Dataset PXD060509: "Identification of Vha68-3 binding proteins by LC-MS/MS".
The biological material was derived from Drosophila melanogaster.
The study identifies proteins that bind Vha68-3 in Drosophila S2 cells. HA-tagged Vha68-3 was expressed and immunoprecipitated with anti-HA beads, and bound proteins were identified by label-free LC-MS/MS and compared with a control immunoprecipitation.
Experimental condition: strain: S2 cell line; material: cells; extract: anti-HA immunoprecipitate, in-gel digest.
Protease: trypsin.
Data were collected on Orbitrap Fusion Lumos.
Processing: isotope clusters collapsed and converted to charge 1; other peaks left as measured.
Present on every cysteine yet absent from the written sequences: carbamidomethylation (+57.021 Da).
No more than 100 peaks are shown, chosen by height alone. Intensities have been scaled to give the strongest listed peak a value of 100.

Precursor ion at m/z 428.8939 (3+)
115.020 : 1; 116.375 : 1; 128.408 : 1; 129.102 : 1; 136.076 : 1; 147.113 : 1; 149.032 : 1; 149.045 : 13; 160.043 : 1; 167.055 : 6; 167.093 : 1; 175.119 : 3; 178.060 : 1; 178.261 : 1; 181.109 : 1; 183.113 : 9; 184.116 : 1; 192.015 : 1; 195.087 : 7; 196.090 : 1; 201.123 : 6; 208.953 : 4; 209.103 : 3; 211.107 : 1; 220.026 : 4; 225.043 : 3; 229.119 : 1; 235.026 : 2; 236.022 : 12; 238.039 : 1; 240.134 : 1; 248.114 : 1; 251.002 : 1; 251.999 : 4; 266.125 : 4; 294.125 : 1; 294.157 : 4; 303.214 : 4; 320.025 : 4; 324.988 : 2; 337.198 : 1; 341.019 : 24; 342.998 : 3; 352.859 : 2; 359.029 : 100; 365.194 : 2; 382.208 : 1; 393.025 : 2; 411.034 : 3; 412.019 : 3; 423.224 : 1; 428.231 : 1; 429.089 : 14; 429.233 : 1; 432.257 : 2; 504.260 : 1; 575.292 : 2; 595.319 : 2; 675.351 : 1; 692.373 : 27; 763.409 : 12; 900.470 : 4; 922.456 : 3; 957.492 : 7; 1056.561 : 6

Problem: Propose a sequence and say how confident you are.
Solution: {"EVVGHAPYEKR": "99%"}

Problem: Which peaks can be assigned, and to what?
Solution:
ion	m/z
y5	692.373
y6	763.409
y8	957.492
a2	201.123
y9	1056.561
y2	303.214
internal VGH	294.157
y7	900.470
internal GHA	266.125
y1	175.119
internal VGHA	365.194
y4	595.319
b6-H2O	575.292
y3	432.257
y9^3	352.859
y6^2	382.208
b5-H2O	504.260
b2-H2O	211.107
y5-NH3	675.351
prec-NH3^3	423.224
imm Y	136.076
b2	229.119